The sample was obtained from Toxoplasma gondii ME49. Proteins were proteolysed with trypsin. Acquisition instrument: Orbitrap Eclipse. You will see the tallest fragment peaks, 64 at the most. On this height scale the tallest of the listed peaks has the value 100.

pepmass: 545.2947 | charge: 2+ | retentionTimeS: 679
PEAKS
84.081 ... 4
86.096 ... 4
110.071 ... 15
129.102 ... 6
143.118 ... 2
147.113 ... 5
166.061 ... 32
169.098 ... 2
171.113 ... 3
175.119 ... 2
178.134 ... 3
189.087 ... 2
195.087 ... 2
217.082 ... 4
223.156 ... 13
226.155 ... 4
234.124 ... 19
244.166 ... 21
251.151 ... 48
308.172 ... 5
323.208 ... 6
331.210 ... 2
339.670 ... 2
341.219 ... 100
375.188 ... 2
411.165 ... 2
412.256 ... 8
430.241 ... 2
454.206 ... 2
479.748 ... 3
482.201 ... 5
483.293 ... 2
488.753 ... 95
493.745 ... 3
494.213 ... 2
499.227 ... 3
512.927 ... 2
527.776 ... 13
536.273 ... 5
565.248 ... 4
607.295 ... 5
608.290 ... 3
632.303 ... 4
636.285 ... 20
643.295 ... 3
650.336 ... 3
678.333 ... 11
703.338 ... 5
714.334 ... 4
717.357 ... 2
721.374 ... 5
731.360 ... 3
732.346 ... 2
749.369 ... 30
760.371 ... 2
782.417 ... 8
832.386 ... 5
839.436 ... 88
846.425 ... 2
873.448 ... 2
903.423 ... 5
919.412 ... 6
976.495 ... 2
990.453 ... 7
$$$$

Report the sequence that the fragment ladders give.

Charge 2+ and m/z 545.2947 put the neutral mass of the precursor at 1088.575 Da.

y series, reading in from the C-terminus, initial value water plus a proton (19.018):
y1 147.113: +128.095 = K
y2 244.166: +97.053 = P
y3 341.219: +97.053 = P
y4 412.256: +71.037 = A
y5 483.293: +71.037 = A
y? 782.417: +299.124 = residues not identified by this step
y? 839.436: +57.019 = G
y? 976.495: +137.059 = H
Last y -> MH+ (whole peptide): 113.09 = L/I

The b ladder begins at 1.007 (a proton) and is read from the N-terminus:
b2 251.151: +250.144 = a gap that could be H + L/I
b3 308.172: +57.021 = G
b? 607.295: +299.123 = residues not identified by this step
b? 678.333: +71.038 = A
b? 749.369: +71.036 = A
b? 846.425: +97.056 = P
Going from the last b ion to the whole peptide (MH+ minus water): 225.15 = a gap that could be K + P

Sequence with mass gaps: LHG<299.123>AAPPK. Each L may be isoleucine.

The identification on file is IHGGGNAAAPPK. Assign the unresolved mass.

299.123 Da is GGNA, whose residues add up to 299.123.
Whole peptide: calculated 1088.573 Da, measured 1088.575.

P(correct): 99%
Interpreted peaks: 147.113 is y1, 244.166 is y2, 341.219 is y3, 412.256 is y4, 483.293 is y5, 782.417 is y9, 839.436 is y10, 976.495 is y11, 488.753 is y11²⁺, 251.151 is b2, 308.172 is b3, 607.295 is b7, 678.333 is b8, 339.670 is b8²⁺, 749.369 is b9, 375.188 is b9²⁺, 846.425 is b10, 129.102 is y1-H2O, 226.155 is y2-H2O, 323.208 is y3-H2O, 731.360 is b9-H2O, 732.346 is b9-NH3, 223.156 is a2, 650.336 is a8, 721.374 is a9, 169.098 is internal AP, 195.087 is internal HG, 84.081 is imm(K-NH3), 86.096 is imm(L/I), 110.071 is imm(H)